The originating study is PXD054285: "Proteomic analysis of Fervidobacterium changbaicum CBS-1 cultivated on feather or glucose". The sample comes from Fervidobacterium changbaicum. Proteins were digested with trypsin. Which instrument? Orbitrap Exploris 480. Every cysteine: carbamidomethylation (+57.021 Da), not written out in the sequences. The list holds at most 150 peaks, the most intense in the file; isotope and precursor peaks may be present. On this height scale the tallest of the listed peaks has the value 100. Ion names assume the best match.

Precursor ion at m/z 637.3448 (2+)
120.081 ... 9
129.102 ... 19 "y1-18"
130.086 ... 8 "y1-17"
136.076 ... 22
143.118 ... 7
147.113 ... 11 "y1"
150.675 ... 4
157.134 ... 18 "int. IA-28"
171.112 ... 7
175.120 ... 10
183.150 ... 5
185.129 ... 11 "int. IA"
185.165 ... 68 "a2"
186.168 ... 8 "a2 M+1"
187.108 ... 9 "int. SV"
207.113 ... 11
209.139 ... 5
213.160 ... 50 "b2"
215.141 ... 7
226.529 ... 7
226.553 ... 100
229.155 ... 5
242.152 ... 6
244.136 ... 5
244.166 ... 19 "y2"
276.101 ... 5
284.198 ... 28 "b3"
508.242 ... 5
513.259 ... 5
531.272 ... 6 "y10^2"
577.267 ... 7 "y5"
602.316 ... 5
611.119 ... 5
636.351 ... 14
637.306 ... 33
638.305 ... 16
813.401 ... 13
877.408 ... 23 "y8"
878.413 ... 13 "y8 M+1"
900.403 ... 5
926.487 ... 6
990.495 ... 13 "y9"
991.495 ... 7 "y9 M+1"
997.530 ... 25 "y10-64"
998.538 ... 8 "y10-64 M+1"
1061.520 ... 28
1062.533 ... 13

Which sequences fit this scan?
VIAINSVM[Oxidation]GEPK (0.99)

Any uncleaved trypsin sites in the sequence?
No.

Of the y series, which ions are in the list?
y1, y2, y5, y8, y9 and y10.